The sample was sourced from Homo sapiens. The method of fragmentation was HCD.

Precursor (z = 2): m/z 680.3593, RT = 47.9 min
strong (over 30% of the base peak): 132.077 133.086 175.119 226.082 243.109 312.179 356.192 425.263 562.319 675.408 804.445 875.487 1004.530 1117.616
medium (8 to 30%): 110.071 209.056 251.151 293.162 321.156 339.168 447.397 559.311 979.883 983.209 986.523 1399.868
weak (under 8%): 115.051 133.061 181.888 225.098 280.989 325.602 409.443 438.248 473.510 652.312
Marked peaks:
imm(H): 110.071
y1+: 175.119
b2-H2O+: 225.098
b2-NH3+: 226.082
b2+: 243.109
int. IH: 251.151
y2+: 312.179
b3-NH3+: 339.168
b3+: 356.192
y3+: 425.263
y7++: 438.248
y9++: 559.311
y4+: 562.319
y5+: 675.408
y6+: 804.445
y7+: 875.487
y8-H2O+: 986.523
y8+: 1004.530
y9+: 1117.616
Hits:
* NQLEAEIHLHR	99%
PTMs: none
Calculated mass: 1358.7055 Da
Share of listed intensity explained: 80%
Cleavages seen: 9 of 10
Source protein: Golgi-associated PDZ and coiled-coil motif-containing protein (GOPC, Q9HD26)
Protein positions: 238-248
Organism: Homo sapiens
Order not fixed by the main ion series: N1-Q2